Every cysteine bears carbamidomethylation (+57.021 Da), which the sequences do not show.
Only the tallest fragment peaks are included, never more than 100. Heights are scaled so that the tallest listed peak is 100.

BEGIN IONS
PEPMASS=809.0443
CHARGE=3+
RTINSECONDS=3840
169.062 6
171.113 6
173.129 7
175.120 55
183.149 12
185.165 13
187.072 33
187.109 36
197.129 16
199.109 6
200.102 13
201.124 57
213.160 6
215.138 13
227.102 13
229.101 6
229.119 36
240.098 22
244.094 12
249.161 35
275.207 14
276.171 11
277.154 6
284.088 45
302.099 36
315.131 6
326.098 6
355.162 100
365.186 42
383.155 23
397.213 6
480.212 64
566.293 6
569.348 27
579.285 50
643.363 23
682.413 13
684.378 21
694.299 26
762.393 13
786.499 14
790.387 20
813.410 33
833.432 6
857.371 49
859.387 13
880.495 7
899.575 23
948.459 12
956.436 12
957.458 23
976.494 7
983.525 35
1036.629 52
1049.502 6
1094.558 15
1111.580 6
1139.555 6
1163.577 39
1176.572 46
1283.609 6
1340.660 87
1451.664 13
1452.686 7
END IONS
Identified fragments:
275.207  y2 +KK
569.348  y4 +FF
684.378  y5 +D
813.410  y6 +E
983.525  y8 +GL
1111.580  y9 +Q
1283.609  y11 +GD
1340.660  y12 +G
948.459  y17^2
187.072  b2 +EG
302.099  b3 +D
1094.558  y9-17
1451.664  y13-17
790.387  y14-17^2
1139.555  y21-18^2
169.062  b2-18
284.088  b3-18
383.155  b4-18
315.131  internal GEQ
Best hit: EGDVELGEQQGGDQGLEDFFKK
Estimated confidence: 0.99
Mods: none; Monoisotopic mass: 2424.1081 Da; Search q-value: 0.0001; Measured neutral mass: 2424.111 Da

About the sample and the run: This one is from Arabidopsis thaliana. The sample: strain: Col-0; material: roots; treatment: naphthyl acetic acid; dose: 5 µM; time: 3 days after treatment (17 days growth); medium: 0.3x Murashige and Skoog, 1% sucrose, liquid; extract: anti-GFP co-immunoprecipitation of crosslinked microsomes. Protein cleavage by trypsin. The data come from Q Exactive.